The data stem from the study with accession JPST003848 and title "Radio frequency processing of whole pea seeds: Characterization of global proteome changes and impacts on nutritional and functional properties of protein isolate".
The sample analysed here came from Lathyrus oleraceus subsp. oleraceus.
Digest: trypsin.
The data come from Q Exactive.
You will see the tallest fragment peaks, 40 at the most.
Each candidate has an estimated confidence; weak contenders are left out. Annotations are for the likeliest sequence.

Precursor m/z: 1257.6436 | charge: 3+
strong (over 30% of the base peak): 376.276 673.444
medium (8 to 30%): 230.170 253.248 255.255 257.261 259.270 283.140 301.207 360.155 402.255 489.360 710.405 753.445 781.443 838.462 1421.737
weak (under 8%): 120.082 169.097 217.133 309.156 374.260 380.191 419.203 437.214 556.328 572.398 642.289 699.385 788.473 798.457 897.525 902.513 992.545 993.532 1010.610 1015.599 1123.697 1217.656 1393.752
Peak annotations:
376.28  y1 +K(tmt)
489.36  y2 +I
673.44  y4 +PS
788.47  y5 +D
902.51  y6 +N
1015.60  y7 +L
301.21  b1 +(tmt)-A
402.26  b2 +T
556.33  b4 +PG
710.41  b6 +PG
781.44  b7 +A
838.46  b8 +G
992.55  b10 +PG
1217.66  b13 +PGA
1421.74  b15 +GF
374.26  a2
753.45  a7
169.10  internal PA
283.14  internal PAN
309.16  internal PGPG
360.16  internal PFD
380.19  internal PANP
437.21  internal PGPGAG
642.29  internal PANPFD
120.08  imm F
230.17  whole tag
Proposed sequence: (tmt)-ATPGPGAGPGPGAGFPANPFDFSAMSGLLNDPSIK(tmt)
ID confidence: 90%
Formula: C165[13C]8H262N40[15N]2O50S
Bond coverage: 15 of 34
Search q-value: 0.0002
Organism: Pisum sativum
Observed mass: 3769.909 Da
Residues whose order the peaks leave open: P3-G4, P5-G6, P9-G10, P11-A13, G14-F15, P16-L28, P32-S33